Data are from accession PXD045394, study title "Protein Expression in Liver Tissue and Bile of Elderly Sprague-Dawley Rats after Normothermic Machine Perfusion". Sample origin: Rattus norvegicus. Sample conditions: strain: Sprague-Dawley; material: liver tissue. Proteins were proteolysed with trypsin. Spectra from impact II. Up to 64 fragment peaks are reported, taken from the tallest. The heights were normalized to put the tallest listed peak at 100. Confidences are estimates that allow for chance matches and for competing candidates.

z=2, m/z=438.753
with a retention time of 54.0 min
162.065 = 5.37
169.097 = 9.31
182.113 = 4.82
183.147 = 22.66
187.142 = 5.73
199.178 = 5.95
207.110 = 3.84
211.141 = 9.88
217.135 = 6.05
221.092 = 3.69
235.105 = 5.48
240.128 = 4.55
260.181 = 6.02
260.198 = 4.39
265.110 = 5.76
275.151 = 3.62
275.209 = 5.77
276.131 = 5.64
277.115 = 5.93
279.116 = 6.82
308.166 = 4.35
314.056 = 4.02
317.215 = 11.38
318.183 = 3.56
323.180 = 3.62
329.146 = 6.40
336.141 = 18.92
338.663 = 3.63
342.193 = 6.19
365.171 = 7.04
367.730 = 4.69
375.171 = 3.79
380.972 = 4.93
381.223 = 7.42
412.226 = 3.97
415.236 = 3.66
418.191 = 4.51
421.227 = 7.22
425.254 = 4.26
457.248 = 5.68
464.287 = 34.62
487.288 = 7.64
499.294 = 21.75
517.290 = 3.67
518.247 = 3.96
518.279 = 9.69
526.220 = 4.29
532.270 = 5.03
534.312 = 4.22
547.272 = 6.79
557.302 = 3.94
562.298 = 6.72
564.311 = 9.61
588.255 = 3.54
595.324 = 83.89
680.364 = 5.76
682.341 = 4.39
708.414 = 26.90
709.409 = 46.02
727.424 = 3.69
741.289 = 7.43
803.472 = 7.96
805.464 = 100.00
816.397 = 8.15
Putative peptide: APIMFGIK (99%)
PTMs: none | Molecular formula: C42H69N9O9S | Bond coverage: 6 of 7 | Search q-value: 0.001 | Taxon: Rattus norvegicus | Measured neutral mass: 875.491 Da | Specificity: one end was not made by the enzyme
Peak identities:
| m/z | ion |
|---|---|
| 169.097 | b2 |
| 260.198 | y2 |
| 279.116 | int MF |
| 317.215 | y3 |
| 318.183 | int FGI |
| 464.287 | y4 |
| 595.324 | y5 |
| 708.414 | y6 |
| 805.464 | y7 |